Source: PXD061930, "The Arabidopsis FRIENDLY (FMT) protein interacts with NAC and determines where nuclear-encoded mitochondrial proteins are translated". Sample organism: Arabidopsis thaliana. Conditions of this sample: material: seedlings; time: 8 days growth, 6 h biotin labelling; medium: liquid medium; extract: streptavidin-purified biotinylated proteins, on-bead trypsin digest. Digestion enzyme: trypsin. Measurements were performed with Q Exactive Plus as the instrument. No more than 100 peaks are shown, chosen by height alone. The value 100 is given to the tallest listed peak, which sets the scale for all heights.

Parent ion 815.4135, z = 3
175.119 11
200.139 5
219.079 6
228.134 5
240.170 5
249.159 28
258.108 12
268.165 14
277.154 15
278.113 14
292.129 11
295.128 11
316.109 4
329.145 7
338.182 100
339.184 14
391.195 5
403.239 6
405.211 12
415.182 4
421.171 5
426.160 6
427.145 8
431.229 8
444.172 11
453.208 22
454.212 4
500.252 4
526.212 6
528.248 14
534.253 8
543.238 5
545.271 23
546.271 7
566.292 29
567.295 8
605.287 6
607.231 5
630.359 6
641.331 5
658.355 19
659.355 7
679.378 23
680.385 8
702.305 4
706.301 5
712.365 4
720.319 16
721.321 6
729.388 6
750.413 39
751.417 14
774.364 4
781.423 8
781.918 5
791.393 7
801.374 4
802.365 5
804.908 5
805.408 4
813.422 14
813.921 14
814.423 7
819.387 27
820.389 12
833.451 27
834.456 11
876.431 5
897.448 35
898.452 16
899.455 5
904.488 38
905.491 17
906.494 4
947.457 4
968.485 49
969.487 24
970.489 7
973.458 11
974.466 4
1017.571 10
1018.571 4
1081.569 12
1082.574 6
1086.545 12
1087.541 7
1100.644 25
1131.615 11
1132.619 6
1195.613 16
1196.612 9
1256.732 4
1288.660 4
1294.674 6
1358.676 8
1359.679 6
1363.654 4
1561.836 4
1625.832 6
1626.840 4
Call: LYQEADVPGLYNLAM(ox)AIIDYR
Probability correct: 99%
Modified residues: oxidation on M15
Molecular formula: C111H170N26O34S
Monoisotopic mass: 2443.2093 Da
Error: +3.8 ppm
Explained intensity: 87%
Bonds covered: 18 of 20
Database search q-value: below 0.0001
Order not shown by the fragments: L1-Y2, P8-G9
Fragment annotation:
m/z 175.119: y1+
m/z 338.182: y2+
m/z 453.208: y3+
m/z 566.292: y4+
m/z 679.378: y5+
m/z 750.413: y6+
m/z 897.448: y7+
m/z 968.485: y8+
m/z 1081.569: y9+
m/z 1195.613: y10+
m/z 1358.676: y11+
m/z 1625.832: y14+
m/z 813.422: y14++
m/z 277.154: b2+
m/z 405.211: b3+
m/z 534.253: b4+
m/z 605.287: b5+
m/z 720.319: b6+
m/z 819.387: b7+
m/z 973.458: b9+
m/z 1086.545: b10+
m/z 1363.654: b12+
m/z 833.451: y7-CH4SO+
m/z 904.488: y8-CH4SO+
m/z 1017.571: y9-CH4SO+
m/z 1131.615: y10-CH4SO+
m/z 1294.674: y11-CH4SO+
m/z 1561.836: y14-CH4SO+
m/z 781.423: y14-CH4SO++
m/z 804.908: y14-NH3++
m/z 702.305: b6-H2O+
m/z 801.374: b7-H2O+
m/z 802.365: b7-NH3+
m/z 249.159: a2+
m/z 791.393: a7+
m/z 200.139: internal NL-CO
m/z 219.079: internal AM(ox)
m/z 228.134: internal NL
m/z 258.108: internal QE
m/z 268.165: internal PGL
m/z 278.113: internal YN
m/z 292.129: internal YQ
m/z 329.145: internal QEA
m/z 391.195: internal LYN
m/z 415.182: internal EADV
m/z 421.171: internal YQE
m/z 431.229: internal PGLY
m/z 444.172: internal QEAD
m/z 545.271: internal PGLYN
m/z 658.355: internal PGLYNL
m/z 339.184: y2+ M+1
m/z 454.212: y3+ M+1
m/z 546.271: internal PGLYN M+1
m/z 567.295: y4+ M+1
m/z 659.355: internal PGLYNL M+1
m/z 680.385: y5+ M+1
m/z 721.321: b6+ M+1
m/z 751.417: y6+ M+1
m/z 781.918: y14-CH4SO++ M+1
m/z 805.408: y14-NH3++ M+1
m/z 813.921: y14++ M+1
m/z 814.423: y14++ M+2
m/z 820.389: b7+ M+1
m/z 834.456: y7-CH4SO+ M+1
m/z 898.452: y7+ M+1
m/z 899.455: y7+ M+2
m/z 905.491: y8-CH4SO+ M+1
m/z 906.494: y8-CH4SO+ M+2
m/z 969.487: y8+ M+1
m/z 970.489: y8+ M+2
m/z 974.466: b9+ M+1
m/z 1018.571: y9-CH4SO+ M+1
m/z 1082.574: y9+ M+1
m/z 1087.541: b10+ M+1
m/z 1132.619: y10-CH4SO+ M+1
m/z 1196.612: y10+ M+1
m/z 1359.679: y11+ M+1
m/z 1626.840: y14+ M+1